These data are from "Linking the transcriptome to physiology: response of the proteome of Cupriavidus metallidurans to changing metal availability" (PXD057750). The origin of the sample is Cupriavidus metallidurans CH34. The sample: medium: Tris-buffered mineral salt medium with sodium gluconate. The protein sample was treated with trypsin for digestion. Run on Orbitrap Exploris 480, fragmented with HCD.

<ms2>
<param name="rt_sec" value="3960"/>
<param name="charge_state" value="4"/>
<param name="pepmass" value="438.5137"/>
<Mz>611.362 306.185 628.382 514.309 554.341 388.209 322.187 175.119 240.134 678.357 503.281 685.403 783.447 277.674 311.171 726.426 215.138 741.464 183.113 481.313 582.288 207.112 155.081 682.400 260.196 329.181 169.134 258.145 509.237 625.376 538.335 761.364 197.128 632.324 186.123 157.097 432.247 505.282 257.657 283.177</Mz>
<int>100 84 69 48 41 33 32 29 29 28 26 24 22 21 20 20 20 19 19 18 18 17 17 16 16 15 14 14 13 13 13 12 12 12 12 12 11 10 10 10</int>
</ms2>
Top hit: KPVVGFIAGVTAPPGK[+57.0215]R
Confidence: 0.70
Also possible: anything else 0.30
Peaks accounted for: 611.362 = y5, 306.185 = y5 2+, 628.382 = b6, 514.309 = y4, 175.119 = y1, 240.134 = int. GVT-H2O, 783.447 = y7, 741.464 = b7, 481.313 = b5, 155.081 = int. PG, 682.400 = y6, 329.181 = int. AGVT, 169.134 = int. PV-CO, 258.145 = int. GVT, 197.128 = int. PV, 157.097 = int. VG, 257.657 = y4 2+